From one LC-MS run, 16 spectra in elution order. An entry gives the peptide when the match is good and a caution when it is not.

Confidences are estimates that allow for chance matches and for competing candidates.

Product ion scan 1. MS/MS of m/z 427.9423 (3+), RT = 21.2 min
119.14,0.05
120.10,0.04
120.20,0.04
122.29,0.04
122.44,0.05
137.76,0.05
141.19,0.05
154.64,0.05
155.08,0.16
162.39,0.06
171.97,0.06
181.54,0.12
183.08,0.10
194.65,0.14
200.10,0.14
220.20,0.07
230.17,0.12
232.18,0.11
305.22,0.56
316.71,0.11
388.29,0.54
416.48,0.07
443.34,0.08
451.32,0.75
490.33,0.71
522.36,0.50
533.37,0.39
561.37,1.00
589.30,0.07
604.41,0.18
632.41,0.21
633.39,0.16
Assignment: K(+304.21)GAAQAK(+304.21)
Probability correct: 85%
Next best: none of these (prob. 15%)
Interpreted peaks: internal AQ (200.10) | intact tag (305.22) | b_4 2+ (316.71) | y_1 (451.32) | b_2 (490.33) | y_2 (522.36) | a_3 (533.37) | b_3 (561.37) | a_4 (604.41) | b_4 (632.41) | y_3-NH3 (633.39)

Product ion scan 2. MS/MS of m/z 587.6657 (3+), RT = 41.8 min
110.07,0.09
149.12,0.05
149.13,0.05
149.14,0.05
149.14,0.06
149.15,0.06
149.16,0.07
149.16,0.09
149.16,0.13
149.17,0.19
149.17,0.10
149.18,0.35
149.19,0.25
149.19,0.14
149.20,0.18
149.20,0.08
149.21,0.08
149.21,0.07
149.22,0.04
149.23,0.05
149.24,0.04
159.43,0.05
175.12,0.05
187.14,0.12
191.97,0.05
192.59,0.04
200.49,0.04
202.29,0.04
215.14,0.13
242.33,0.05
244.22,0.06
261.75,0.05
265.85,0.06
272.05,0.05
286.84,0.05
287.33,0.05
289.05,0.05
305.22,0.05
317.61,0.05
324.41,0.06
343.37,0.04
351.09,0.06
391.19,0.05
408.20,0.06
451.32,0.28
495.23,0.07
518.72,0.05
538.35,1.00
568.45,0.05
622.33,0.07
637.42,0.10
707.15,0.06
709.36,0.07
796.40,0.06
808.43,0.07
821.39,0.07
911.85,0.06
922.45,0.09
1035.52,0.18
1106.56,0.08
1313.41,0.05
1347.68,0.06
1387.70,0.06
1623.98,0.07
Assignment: ITAAQHSVTGSAVSK(+304.21)
Probability correct: 99%
Next best: none
Interpreted peaks: imm H (110.07) | a_2 (187.14) | b_2 (215.14) | intact tag (305.22) | internal AAQH (408.20) | y_1 (451.32) | y_2 (538.35) | b_6 (622.33) | y_3 (637.42) | b_7 (709.36) | b_8 (808.43) | b_11-H2O (1035.52) | b_12-H2O (1106.56)

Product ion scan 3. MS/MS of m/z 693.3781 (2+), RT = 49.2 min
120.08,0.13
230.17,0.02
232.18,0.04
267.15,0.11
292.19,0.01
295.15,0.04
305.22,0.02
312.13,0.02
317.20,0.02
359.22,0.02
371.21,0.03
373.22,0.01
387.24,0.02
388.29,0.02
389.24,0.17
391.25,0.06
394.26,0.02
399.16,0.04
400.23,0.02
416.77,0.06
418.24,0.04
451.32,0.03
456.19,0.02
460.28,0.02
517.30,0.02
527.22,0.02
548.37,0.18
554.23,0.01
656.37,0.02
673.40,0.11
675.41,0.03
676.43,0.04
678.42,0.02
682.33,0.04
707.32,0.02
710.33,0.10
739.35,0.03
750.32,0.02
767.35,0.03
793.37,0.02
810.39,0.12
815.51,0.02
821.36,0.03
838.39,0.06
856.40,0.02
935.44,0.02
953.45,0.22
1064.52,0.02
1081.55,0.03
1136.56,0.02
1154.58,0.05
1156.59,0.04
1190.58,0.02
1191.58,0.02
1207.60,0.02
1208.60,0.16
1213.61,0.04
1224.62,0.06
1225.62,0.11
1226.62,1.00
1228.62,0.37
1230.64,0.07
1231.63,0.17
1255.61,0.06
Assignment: FFSGDRGAPK(+304.21)
Probability correct: 99%
Next best: none
Interpreted peaks: imm F (120.08) | a_2 (267.15) | b_2 (295.15) | intact tag (305.22) | y_5 2+ (416.77) | y_1 (451.32) | y_2 (548.37) | b_5 (554.23) | y_4 (676.43) | a_6 (682.33) | b_6 (710.33) | a_7 (739.35) | b_7-NH3 (750.32) | b_7 (767.35) | a_8 (810.39) | y_5-NH3 (815.51) | b_8-NH3 (821.36) | b_8 (838.39) | b_9 (935.44)

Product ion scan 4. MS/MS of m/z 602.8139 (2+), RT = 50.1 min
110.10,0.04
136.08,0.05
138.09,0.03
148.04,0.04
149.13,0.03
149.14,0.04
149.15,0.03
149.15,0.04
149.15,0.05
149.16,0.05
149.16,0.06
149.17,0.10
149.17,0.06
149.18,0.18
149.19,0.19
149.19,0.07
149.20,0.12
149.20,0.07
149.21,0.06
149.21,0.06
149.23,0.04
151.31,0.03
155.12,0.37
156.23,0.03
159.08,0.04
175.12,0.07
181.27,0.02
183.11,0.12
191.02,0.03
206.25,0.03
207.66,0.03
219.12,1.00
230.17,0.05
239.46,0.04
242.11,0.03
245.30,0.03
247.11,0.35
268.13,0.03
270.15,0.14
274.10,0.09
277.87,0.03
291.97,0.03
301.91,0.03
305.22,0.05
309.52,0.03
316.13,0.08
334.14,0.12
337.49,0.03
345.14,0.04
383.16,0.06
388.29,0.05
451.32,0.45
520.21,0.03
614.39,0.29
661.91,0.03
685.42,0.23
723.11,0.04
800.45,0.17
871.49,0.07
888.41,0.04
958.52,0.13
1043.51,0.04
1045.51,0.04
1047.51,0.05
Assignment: M(+15.99)VSADAYK(+304.21)
Probability correct: 99%
Next best: none
Interpreted peaks: imm Y (136.08) | internal SA (159.08) | b_2-CH4SO (183.11) | a_2 (219.12) | b_2 (247.11) | b_3-CH4SO (270.15) | internal SAD (274.10) | intact tag (305.22) | b_3-H2O (316.13) | b_3 (334.14) | internal SADA (345.14) | y_1 (451.32) | b_5 (520.21) | y_2 (614.39) | y_3 (685.42) | y_4 (800.45) | y_5 (871.49) | y_6 (958.52)

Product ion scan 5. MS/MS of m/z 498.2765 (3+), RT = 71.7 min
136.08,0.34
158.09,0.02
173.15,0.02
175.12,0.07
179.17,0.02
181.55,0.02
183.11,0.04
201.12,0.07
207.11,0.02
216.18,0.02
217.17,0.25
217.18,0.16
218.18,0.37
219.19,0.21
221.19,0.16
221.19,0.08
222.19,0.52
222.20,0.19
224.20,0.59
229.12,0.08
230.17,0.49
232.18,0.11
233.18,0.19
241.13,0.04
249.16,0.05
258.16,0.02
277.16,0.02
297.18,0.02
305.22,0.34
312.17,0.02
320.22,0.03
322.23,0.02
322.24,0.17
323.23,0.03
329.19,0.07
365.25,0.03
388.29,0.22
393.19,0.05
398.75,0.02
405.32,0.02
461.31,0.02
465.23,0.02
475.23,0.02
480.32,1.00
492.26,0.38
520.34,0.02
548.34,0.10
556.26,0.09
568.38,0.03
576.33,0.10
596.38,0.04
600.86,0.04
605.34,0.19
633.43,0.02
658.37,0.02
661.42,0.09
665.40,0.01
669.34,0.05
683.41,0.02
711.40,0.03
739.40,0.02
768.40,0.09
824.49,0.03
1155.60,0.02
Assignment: IDK(+304.21)YLYAM(+15.99)R
Probability correct: 75%
Next best: none of these (prob. 25%)
Interpreted peaks: imm Y (136.08) | y_1-NH3 (158.09) | y_1 (175.12) | a_2 (201.12) | b_2 (229.12) | y_2-CH4SO (258.16) | intact tag (305.22) | y_3-CH4SO (329.19) | y_3 (393.19) | y_4-CH4SO (492.26) | y_4 (556.26) | y_5-CH4SO (605.34) | a_3 (633.43) | b_3 (661.42) | y_5 (669.34) | y_6-CH4SO (768.40) | b_4 (824.49)

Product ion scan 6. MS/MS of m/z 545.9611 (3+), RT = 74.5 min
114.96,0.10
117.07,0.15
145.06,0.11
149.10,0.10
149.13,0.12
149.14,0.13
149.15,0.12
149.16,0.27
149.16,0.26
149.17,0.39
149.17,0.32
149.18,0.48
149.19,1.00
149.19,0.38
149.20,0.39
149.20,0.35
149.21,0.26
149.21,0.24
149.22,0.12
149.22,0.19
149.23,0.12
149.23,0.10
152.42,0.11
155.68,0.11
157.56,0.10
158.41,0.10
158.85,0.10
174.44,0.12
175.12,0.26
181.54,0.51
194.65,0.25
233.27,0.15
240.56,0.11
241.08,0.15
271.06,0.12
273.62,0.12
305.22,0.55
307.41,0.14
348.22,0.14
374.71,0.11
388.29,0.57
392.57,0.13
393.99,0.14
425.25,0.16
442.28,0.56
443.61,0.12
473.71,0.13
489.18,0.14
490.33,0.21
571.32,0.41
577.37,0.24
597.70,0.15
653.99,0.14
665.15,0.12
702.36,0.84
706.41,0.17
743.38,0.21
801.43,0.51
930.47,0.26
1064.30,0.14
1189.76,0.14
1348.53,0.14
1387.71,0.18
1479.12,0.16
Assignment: SGK(+304.21)EEVMEGPLR
Probability correct: 99%
Next best: none
Interpreted peaks: a_2 (117.07) | b_2 (145.06) | y_1 (175.12) | intact tag (305.22) | y_4-NH3 (425.25) | y_4 (442.28) | y_5 (571.32) | b_3 (577.37) | y_6 (702.36) | b_4 (706.41) | y_7 (801.43) | y_8 (930.47)

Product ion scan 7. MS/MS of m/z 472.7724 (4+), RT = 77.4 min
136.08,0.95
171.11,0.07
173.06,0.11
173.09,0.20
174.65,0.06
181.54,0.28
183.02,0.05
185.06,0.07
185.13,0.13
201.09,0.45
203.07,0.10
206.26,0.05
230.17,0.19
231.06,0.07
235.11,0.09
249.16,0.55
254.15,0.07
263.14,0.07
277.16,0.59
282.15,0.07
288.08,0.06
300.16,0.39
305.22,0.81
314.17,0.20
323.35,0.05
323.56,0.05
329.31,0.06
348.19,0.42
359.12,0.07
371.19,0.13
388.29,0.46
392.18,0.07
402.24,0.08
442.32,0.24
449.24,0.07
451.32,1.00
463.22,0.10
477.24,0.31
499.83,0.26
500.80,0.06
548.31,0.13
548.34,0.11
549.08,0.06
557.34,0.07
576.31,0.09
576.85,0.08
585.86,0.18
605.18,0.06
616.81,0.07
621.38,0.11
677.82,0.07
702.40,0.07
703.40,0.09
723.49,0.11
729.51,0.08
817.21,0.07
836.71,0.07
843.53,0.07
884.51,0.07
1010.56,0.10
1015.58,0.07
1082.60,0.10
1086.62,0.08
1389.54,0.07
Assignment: YLAEVAAGDDK(+304.21)K(+304.21)
Probability correct: 99%
Next best: none
Interpreted peaks: imm Y (136.08) | internal VA (171.11) | internal GD (173.06) | internal AE-CO (173.09) | internal LA (185.13) | internal AE (201.09) | internal DD-CO (203.07) | internal DD (231.06) | a_2 (249.16) | b_2 (277.16) | internal AEV-H2O (282.15) | internal GDD (288.08) | internal AEV (300.16) | intact tag (305.22) | internal LAE (314.17) | b_3 (348.19) | internal AGDD (359.12) | internal AEVA (371.19) | y_2 2+ (442.32) | a_4 (449.24) | y_1 (451.32) | b_4 (477.24) | y_3 2+ (499.83) | a_5 (548.31) | y_4-H2O 2+ (548.34) | y_4 2+ (557.34) | b_5 (576.31) | y_5-H2O 2+ (576.85) | y_5 2+ (585.86) | y_6 2+ (621.38)

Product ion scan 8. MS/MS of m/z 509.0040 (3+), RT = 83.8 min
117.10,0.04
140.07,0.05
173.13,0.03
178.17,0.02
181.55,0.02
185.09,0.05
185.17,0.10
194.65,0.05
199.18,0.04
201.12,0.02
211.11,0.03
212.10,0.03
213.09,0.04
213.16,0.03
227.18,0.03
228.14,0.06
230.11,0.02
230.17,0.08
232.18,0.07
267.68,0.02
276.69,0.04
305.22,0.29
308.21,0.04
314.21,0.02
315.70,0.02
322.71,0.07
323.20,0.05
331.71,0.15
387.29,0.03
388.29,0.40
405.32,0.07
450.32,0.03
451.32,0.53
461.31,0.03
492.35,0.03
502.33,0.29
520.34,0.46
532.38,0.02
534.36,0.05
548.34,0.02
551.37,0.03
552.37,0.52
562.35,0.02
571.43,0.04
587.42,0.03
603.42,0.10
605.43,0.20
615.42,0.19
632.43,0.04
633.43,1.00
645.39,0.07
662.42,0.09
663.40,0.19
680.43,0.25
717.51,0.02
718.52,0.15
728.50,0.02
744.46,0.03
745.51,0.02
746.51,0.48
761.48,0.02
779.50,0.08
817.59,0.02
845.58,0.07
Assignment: K(+304.21)SLLVQTK(+304.21)
Probability correct: 95%
Next best: none
Interpreted peaks: internal SL-CO (173.13) | internal LV-CO (185.17) | internal LL-CO (199.18) | internal SL (201.12) | internal QT-H2O (212.10) | internal LV (213.16) | internal LL (227.18) | internal VQ (228.14) | internal QT (230.11) | y_2-H2O 2+ (267.68) | y_2 2+ (276.69) | intact tag (305.22) | b_3-H2O 2+ (308.21) | internal SLL (314.21) | y_3-H2O 2+ (331.71) | a_1 (405.32) | y_1 (451.32) | a_2 (492.35) | b_2-H2O (502.33) | b_2 (520.34) | y_2-H2O (534.36) | y_2 (552.37) | a_3 (605.43) | b_3-H2O (615.42) | b_3 (633.43) | y_3-H2O (662.42) | y_3-NH3 (663.40) | y_3 (680.43) | a_4 (718.52) | b_4-H2O (728.50) | b_4 (746.51) | y_4-H2O (761.48) | y_4 (779.50) | a_5 (817.59) | b_5 (845.58)

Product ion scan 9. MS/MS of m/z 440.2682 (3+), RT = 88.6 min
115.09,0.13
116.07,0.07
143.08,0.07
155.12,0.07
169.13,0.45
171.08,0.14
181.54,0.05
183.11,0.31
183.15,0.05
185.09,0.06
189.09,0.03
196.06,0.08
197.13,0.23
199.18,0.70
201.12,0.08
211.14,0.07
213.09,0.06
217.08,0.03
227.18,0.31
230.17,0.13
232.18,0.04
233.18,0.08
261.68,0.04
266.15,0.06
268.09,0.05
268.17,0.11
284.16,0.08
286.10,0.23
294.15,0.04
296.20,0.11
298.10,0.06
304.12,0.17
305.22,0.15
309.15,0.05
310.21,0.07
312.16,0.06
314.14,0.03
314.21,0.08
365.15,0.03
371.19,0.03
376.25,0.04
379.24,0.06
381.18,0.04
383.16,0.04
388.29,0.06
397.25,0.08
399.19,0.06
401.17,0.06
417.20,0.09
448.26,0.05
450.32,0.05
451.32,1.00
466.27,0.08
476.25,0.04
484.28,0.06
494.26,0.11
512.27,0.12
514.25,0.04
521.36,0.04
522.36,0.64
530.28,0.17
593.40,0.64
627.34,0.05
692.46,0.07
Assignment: LLSTDPVAAK(+304.21)
Probability correct: 99%
Next best: none
Interpreted peaks: internal AA-CO (115.09) | internal AA (143.08) | internal PV-CO (169.13) | internal ST-H2O (171.08) | internal LS-H2O (183.11) | internal DP-CO (185.09) | internal ST (189.09) | internal PV (197.13) | a_2 (199.18) | internal LS (201.12) | internal DP (213.09) | internal TD (217.08) | b_2 (227.18) | y_2 2+ (261.68) | internal PVA (268.17) | internal STD-H2O (286.10) | b_3-H2O (296.20) | internal STD (304.12) | intact tag (305.22) | internal DPV (312.16) | internal TDP (314.14) | b_3 (314.21) | b_4-H2O (397.25) | internal STDP (401.17) | internal LSTD (417.20) | y_1 (451.32) | b_5-H2O (512.27) | y_2 (522.36) | b_5 (530.28) | y_3 (593.40) | b_6 (627.34) | y_4 (692.46)

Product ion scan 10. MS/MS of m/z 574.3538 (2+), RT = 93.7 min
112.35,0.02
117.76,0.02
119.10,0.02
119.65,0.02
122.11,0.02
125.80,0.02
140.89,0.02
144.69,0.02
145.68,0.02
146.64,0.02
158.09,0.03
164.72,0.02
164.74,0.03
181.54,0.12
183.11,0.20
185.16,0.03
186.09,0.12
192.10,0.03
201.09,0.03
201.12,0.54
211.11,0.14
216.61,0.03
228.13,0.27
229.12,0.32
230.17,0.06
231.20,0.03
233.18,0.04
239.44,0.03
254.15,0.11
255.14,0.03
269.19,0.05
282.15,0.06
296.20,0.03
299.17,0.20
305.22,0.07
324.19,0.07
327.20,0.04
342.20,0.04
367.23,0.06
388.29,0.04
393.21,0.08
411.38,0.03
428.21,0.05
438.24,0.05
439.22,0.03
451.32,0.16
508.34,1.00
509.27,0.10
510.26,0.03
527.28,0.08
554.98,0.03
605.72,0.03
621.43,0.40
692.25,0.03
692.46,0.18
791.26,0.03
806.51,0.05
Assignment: EVLNALGK(+304.21)
Probability correct: 99%
Next best: none
Interpreted peaks: internal NA-CO (158.09) | internal NA (186.09) | a_2 (201.12) | b_2-H2O (211.11) | internal LN (228.13) | b_2 (229.12) | internal LNA (299.17) | intact tag (305.22) | b_3-H2O (324.19) | internal VLN (327.20) | b_3 (342.20) | b_4-H2O (438.24) | b_4-NH3 (439.22) | y_1 (451.32) | y_2 (508.34) | b_5-H2O (509.27) | b_5-NH3 (510.26) | b_5 (527.28) | y_3 (621.43) | y_4 (692.46) | y_5 (806.51)

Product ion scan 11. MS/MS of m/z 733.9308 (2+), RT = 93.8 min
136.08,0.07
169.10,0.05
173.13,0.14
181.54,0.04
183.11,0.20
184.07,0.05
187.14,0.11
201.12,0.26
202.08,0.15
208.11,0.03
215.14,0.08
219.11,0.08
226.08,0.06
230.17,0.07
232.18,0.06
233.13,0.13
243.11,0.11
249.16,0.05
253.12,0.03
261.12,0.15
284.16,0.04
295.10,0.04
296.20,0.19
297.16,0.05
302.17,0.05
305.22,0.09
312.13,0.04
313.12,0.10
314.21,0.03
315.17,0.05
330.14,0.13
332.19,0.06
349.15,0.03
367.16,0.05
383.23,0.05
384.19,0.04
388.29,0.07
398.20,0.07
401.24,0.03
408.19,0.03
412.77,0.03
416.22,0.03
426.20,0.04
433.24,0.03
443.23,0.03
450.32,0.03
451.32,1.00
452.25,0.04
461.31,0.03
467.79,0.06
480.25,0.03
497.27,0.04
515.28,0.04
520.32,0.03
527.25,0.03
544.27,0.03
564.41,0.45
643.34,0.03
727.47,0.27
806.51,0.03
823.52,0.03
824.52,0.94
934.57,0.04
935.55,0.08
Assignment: VTLSNQPYIK(+304.21)
Probability correct: 99%
Next best: none
Interpreted peaks: imm Y (136.08) | a_2 (173.13) | b_2-H2O (183.11) | internal SN-H2O (184.07) | internal TL-CO (187.14) | b_2 (201.12) | internal SN (202.08) | internal TL (215.14) | internal PY-CO (233.13) | internal NQ (243.11) | internal PY (261.12) | internal TLS-H2O (284.16) | b_3-H2O (296.20) | internal LSN-H2O (297.16) | internal TLS (302.17) | intact tag (305.22) | internal SNQ-H2O (312.13) | b_3 (314.21) | internal LSN (315.17) | internal SNQ (330.14) | b_4-H2O (383.23) | b_4 (401.24) | internal TLSN (416.22) | internal LSNQ (443.23) | y_1 (451.32) | b_5-H2O (497.27) | b_5 (515.28) | y_2 (564.41) | b_6 (643.34) | y_3 (727.47) | y_4-H2O (806.51) | y_4 (824.52) | y_5-NH3 (935.55)

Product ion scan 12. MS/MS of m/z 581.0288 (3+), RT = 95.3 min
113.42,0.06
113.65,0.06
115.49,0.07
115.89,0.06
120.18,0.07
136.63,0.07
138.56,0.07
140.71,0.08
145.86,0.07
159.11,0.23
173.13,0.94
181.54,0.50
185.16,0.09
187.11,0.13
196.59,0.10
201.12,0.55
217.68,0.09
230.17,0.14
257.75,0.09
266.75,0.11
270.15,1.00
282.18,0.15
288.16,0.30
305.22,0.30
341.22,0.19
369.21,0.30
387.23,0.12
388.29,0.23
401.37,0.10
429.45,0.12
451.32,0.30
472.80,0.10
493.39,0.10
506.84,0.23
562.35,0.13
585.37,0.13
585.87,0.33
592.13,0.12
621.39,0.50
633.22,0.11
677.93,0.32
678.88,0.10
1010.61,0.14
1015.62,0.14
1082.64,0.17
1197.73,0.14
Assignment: SLSVIASAK(+304.21)EK(+304.21)
Probability correct: 99%
Next best: none
Interpreted peaks: internal SV-CO (159.11) | a_2 (173.13) | internal SV (187.11) | b_2 (201.12) | b_3-H2O (270.15) | b_3 (288.16) | intact tag (305.22) | b_4-H2O (369.21) | b_4 (387.23) | y_1 (451.32) | y_3 2+ (506.84) | y_2-H2O (562.35) | y_5 2+ (585.87) | y_6 2+ (621.39) | y_7 2+ (677.93)

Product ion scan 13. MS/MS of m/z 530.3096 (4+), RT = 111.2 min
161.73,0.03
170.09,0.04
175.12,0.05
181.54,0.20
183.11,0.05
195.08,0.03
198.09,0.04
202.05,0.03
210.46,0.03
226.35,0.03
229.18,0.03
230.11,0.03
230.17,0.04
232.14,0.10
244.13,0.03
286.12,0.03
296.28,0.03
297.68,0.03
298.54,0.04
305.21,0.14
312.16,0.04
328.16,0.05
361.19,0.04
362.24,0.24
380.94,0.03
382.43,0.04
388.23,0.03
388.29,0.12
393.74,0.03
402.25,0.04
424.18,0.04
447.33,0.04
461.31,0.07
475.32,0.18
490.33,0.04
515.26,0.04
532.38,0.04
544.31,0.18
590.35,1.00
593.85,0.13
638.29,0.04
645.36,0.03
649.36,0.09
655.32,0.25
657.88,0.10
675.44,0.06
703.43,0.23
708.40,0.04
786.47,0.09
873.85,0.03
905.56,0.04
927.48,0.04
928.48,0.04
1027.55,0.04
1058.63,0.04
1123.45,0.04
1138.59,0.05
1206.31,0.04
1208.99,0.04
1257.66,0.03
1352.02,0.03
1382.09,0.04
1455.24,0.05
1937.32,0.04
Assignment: (+304.21)-GIDLTQVK(+304.21)GT(-18.01)GPEGR
Probability correct: 85%
Next best: none of these (prob. 15%)
Interpreted peaks: y_1 (175.12) | internal GT(-18.01)G (198.09) | internal TQ (230.11) | y_2 (232.14) | intact tag (305.21) | y_7 2+ (328.16) | y_3 (361.19) | b_1 (362.24) | a_2 (447.33) | b_2 (475.32) | internal K(+304.21)G (490.33) | y_5 (515.26) | internal VK(+304.21) (532.38) | y_8 2+ (544.31) | b_3 (590.35) | y_9 2+ (593.85) | y_7-NH3 (638.29) | y_10-NH3 2+ (649.36) | y_7 (655.32) | y_10 2+ (657.88) | a_4 (675.44) | b_4 (703.43) | y_11 2+ (708.40) | b_5-H2O (786.47)

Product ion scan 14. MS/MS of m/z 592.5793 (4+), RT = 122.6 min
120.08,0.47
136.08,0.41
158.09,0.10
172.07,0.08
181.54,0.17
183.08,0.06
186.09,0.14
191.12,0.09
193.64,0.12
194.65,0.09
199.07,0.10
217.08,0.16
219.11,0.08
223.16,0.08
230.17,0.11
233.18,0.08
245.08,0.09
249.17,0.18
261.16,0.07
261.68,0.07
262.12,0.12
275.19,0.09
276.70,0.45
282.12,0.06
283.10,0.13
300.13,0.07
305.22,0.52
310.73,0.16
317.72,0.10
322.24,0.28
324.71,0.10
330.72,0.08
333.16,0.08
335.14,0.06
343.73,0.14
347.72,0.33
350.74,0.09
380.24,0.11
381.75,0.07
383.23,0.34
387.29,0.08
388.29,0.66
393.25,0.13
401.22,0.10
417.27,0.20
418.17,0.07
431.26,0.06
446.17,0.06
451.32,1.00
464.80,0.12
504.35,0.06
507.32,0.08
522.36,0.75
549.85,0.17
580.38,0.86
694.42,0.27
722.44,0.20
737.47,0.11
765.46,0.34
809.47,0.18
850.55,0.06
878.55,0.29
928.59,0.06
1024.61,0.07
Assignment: K(+304.21)FNALFAQGNYSEAAK(+304.21)
Probability correct: 95%
Next best: none
Interpreted peaks: imm F (120.08) | imm Y (136.08) | internal NA-CO (158.09) | internal GN (172.07) | internal NA (186.09) | internal FA-CO (191.12) | internal SE-H2O (199.07) | internal SE (217.08) | internal FA (219.11) | internal LF (261.16) | y_2 2+ (261.68) | internal FN (262.12) | internal QGN (300.13) | intact tag (305.22) | internal FNA (333.16) | internal GNY (335.14) | b_3 2+ (347.72) | b_4 2+ (383.23) | b_5-NH3 2+ (431.26) | y_1 (451.32) | y_2-H2O (504.35) | y_2 (522.36) | b_2 (580.38) | b_3 (694.42) | y_4 (722.44) | a_4 (737.47) | b_4 (765.46) | y_5 (809.47) | a_5 (850.55) | b_5 (878.55)

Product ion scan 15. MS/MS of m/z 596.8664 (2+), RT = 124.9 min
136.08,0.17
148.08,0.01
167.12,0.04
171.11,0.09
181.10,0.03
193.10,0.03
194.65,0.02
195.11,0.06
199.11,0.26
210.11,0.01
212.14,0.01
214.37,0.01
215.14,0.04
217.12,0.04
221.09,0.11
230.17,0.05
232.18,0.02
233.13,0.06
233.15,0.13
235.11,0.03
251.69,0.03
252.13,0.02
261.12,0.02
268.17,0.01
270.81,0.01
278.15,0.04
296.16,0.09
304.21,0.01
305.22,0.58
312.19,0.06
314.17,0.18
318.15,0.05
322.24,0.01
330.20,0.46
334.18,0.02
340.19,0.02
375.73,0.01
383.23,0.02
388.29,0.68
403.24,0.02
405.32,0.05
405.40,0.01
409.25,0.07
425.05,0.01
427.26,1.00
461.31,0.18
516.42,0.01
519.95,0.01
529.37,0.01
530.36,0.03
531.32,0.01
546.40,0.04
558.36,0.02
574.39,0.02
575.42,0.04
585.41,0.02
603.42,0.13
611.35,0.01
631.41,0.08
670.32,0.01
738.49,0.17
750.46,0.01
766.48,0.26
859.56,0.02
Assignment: YGLK(+304.21)PPTL
Probability correct: 99%
Next best: none
Interpreted peaks: imm Y (136.08) | internal PP-CO (167.12) | internal GL (171.11) | internal PT-H2O (181.10) | a_2 (193.10) | internal PP (195.11) | internal PT (199.11) | y_2-H2O (215.14) | b_2 (221.09) | y_2 (233.15) | internal PPT-H2O (278.15) | internal PPT (296.16) | intact tag (305.22) | y_3-H2O (312.19) | y_3 (330.20) | b_3 (334.18) | y_4-H2O (409.25) | y_4 (427.26) | internal K(+304.21)P (530.36) | b_7 2+ (531.32) | internal LK(+304.21) (546.40) | internal GLK(+304.21) (603.42) | a_4 (738.49) | b_4 (766.48) | y_5 (859.56)

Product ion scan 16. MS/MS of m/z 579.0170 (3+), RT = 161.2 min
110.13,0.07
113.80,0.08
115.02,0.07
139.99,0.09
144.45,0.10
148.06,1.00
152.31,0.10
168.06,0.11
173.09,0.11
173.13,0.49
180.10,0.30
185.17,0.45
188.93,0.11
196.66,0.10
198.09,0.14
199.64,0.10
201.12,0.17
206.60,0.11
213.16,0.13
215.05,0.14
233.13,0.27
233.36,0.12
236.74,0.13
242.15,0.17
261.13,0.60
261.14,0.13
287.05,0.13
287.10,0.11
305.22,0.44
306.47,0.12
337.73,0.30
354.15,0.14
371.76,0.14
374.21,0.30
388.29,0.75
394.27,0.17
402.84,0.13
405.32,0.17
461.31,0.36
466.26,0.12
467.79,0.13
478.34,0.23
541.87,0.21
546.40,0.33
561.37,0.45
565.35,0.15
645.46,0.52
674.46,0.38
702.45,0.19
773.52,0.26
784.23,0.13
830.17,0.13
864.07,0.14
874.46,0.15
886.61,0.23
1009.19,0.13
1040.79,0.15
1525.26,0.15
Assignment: VLK(+304.21)QLLM(+15.99)LQSLE
Probability correct: 99%
Next best: none
Interpreted peaks: y_1 (148.06) | a_2 (185.17) | b_2 (213.16) | y_2 (261.14) | intact tag (305.22) | internal LLM(+15.99) (374.21) | b_7-NH3 2+ (565.35) | b_3 (645.46) | internal LK(+304.21)Q (674.46) | b_4 (773.52) | b_5 (886.61)

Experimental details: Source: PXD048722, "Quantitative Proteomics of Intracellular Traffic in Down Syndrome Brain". Species of origin: Mus musculus. Recorded for this sample: strain: Ts65Dn x B6C3F1 offspring; material: cerebral cortex synaptic fraction; extract: Triton-insoluble synaptic fraction. Protein digestion was performed with trypsin. The mass spectrometer used for acquisition was Orbitrap Fusion.